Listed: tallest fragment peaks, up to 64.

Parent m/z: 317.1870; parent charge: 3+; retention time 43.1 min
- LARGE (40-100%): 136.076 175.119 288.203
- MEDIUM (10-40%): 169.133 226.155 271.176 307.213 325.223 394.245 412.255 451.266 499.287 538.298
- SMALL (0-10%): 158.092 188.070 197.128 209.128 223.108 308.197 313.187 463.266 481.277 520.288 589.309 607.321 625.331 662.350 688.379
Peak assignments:
175.119	y1 +R
288.203	y2 +L
451.266	y3 +Y
538.298	y4 +S
625.331	y5 +S
226.155	b2 +KP
325.223	b3 +V
412.255	b4 +S
499.287	b5 +S
662.350	b6 +Y
158.092	y1-NH3
271.176	y2-NH3
520.288	y4-H2O
607.321	y5-H2O
209.128	b2-NH3
307.213	b3-H2O
308.197	b3-NH3
394.245	b4-H2O
481.277	b5-H2O
169.133	int. PV-CO
197.128	int. PV
136.076	Imm-Y
Top candidate: KPVSSYLR
Confidence: 99%
Elemental formula: C43H72N12O12
Calculated monoisotopic mass: 948.5393 Da
Precursor error: -0.1 ppm
Matched intensity: 93%
Cleavages seen: 6 of 7
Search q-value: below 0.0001
From protein: Transcription factor A, mitochondrial (TFAM, Q00059)
Protein's organism: Homo sapiens
Observed mass: 948.539 Da
Order taken from the database: K1-P2

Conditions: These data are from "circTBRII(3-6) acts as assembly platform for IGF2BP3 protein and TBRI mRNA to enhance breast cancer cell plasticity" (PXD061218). Species: Homo sapiens. Conditions of this sample: strain: MDA-MB-231; material: cell lysate; extract: RNA pull-down with biotinylated antisense probe, on-bead tryptic digest. Digestion: trypsin. Instrument used: Orbitrap Exploris 480. Fragmentation used: HCD.